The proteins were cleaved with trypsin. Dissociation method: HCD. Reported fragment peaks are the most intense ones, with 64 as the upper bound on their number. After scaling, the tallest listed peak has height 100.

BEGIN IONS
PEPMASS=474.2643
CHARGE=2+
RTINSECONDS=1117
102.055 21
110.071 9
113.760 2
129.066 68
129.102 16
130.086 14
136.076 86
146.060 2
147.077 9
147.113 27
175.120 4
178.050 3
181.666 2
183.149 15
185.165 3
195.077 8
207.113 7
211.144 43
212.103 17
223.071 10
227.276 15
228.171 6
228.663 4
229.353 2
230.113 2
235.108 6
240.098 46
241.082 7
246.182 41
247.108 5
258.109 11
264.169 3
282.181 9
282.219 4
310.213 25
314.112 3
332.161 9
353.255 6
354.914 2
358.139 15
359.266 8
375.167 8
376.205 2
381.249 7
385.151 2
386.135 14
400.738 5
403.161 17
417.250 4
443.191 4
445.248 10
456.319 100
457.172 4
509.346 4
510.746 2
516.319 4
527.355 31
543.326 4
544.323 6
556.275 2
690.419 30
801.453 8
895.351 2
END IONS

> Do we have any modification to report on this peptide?
The answer is no.

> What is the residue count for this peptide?
Residue count: 8.

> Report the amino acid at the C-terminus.
Lysine, K.

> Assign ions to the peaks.
ion	m/z
y1 +K	147.11
y2 +V	246.18
y3 +L	359.27
y4 +P	456.32
y4^2	228.66
y5 +A	527.36
y6 +Y	690.42
b2 +EQ	258.11
y1-18	129.10
y1-17	130.09
y2-18	228.17
y7-17	801.45
b2-18	240.10
b2-17	241.08
b3-18	403.16
a1	102.06
a2	230.11
int(PL-28)	183.15
int(YA-28)	207.11
int(PL)	211.14
int(YA)	235.11
int(APL)	282.18
int(PLV)	310.21
int(YAP)	332.16
int(APLV)	381.25
int(YAPL)	445.25
immonium Y	136.08

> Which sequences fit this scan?
  EQYAPLVK, very high

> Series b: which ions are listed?
b2.

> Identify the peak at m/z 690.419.
m/z 690.419 = y6; the last 6 residues (YAPLVK), charge 1+.